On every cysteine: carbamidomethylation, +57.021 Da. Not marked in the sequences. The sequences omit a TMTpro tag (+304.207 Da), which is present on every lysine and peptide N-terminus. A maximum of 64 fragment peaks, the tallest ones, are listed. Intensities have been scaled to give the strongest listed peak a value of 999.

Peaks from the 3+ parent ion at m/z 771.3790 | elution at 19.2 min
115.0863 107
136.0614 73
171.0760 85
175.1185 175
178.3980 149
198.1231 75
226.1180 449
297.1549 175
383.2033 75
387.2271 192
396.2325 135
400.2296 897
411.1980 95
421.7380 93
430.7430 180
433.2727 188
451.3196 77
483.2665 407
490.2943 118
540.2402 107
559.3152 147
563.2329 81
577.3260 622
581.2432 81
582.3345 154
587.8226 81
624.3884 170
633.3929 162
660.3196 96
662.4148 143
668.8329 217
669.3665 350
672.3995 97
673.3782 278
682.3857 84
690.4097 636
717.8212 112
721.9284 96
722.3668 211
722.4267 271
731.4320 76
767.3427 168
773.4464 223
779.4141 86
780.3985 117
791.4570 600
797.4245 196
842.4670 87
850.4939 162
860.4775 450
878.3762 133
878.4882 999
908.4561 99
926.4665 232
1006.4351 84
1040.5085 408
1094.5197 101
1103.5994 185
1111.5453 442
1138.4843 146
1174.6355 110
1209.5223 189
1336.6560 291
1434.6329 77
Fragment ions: y1 +R 175.1185; y3 +PQ 400.2296; y4 +T[Phospho] 581.2432; y6 +SV 767.3427; y9 +NEQ 1138.4843; y10 +A 1209.5223; y12 +PQ 1434.6329; y12 2+ 717.8212; b1 +Q 433.2727; b2 +G 490.2943; b3 +S 577.3260; b4 +I 690.4097; b5 +T 791.4570; b6 +S 878.4882; b8 +PQ 1103.5994; b9 +A 1174.6355; y3-NH3 383.2033; y4-H3PO4 483.2665; y4-H2O 563.2329; y5-H3PO4 582.3345; y6-H3PO4 669.3665; y7-H3PO4 797.4245; y7-NH3 878.3762; y8-H3PO4 926.4665; y8-H2O 1006.4351; y9-H3PO4 1040.5085; y10-H3PO4 1111.5453; y12-H3PO4 1336.6560; y12-H3PO4 2+ 668.8329; b3-H2O 559.3152; b4-H2O 672.3995; b4-NH3 673.3782; b5-H2O 773.4464; b6-H2O 860.4775; a4 662.4148; a6 850.4939; internal-PQ-CO 198.1231; internal-PQ 226.1180; internal-PQA 297.1549; internal-PQAN 411.1980; internal-PQANE 540.2402
Putative peptide: QGSITSPQANEQSVT[Phospho]PQR (0.99)
Mods: phosphorylation on T15
Formula: C86[13C]7H156N27[15N]2O37P
Precursor mass error: +0.9 ppm
Intensity explained: 79%
Cleavages seen: 12 of 17
Protein match: Serine/arginine repetitive matrix protein 2 (SRRM2, Q9UQ35)
Location: 852-869
Protein's organism: Homo sapiens
Observed mass: 2311.115 Da

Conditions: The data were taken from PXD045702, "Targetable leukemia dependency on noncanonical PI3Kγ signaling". The origin of the sample is Homo sapiens. Sample details: extract: phosphopeptide enrichment (Fe-NTA). Digestion was done with trypsin. MS instrument: Orbitrap Fusion Lumos | fragmentation: HCD.